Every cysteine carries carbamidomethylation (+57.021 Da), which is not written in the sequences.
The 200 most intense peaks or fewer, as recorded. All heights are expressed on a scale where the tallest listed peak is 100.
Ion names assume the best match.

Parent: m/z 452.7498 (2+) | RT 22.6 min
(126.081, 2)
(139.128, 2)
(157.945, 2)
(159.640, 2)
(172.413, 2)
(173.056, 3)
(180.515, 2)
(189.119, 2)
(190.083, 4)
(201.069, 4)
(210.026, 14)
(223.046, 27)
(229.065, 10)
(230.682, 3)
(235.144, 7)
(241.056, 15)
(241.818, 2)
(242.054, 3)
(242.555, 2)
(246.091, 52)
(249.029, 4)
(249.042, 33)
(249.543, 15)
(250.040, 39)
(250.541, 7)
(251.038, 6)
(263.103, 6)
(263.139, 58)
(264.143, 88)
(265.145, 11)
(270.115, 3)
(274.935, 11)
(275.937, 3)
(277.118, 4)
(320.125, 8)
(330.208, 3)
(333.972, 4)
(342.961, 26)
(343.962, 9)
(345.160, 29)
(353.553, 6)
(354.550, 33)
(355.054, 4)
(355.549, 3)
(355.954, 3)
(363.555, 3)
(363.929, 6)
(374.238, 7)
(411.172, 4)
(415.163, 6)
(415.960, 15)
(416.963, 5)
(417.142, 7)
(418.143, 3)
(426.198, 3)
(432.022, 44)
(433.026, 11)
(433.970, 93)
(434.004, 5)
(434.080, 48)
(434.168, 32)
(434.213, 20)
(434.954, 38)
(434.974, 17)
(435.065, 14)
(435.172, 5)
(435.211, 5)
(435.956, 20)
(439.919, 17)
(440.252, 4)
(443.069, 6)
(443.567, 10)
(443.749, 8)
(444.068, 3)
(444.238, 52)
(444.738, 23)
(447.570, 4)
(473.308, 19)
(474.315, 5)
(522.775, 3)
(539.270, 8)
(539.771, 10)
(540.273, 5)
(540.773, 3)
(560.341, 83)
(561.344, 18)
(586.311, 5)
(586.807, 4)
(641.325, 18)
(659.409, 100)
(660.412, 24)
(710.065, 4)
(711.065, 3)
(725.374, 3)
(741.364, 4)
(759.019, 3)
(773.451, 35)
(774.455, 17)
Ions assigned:
- y(3) +NIK, 374.238
- y(4) +V, 473.308
- y(5) +S, 560.341
- y(6) +V, 659.409
- y(6)^2, 330.208
- y(7) +N, 773.451
- b(2) +MN, 246.091
- b(3) +V, 345.160
- b(2)-NH3, 229.065
- b(4)-NH3, 415.163
- b(7)-NH3, 741.364
- precursor-H2O^2, 443.749
- precursor-NH3^2, 444.238
- precursor-NH3^2 isotope, 444.738
- y(4) isotope, 474.315
- y(5) isotope, 561.344
- y(6) isotope, 660.412
- y(7) isotope, 774.455
Peptide matches:
1. MNVSVNIK (98%)
Theoretical neutral mass: 903.4848 Da
Precursor error: +0.3 ppm
Matched intensity: 33%
Backbone bonds with an ion: 5 of 7
Observed mass: 903.485 Da

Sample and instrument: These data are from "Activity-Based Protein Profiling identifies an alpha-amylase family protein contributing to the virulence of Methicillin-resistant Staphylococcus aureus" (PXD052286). Source organism: Staphylococcus aureus. Sample details: strain: USA300 JE2; material: cells; medium: tryptic soy agar with 100 mM MgCl2; time: 24 h growth; extract: streptavidin enrichment of probe-labelled proteins. Proteins were subjected to digestion with trypsin. Acquisition details: instrument LTQ Orbitrap, fragmentation CID.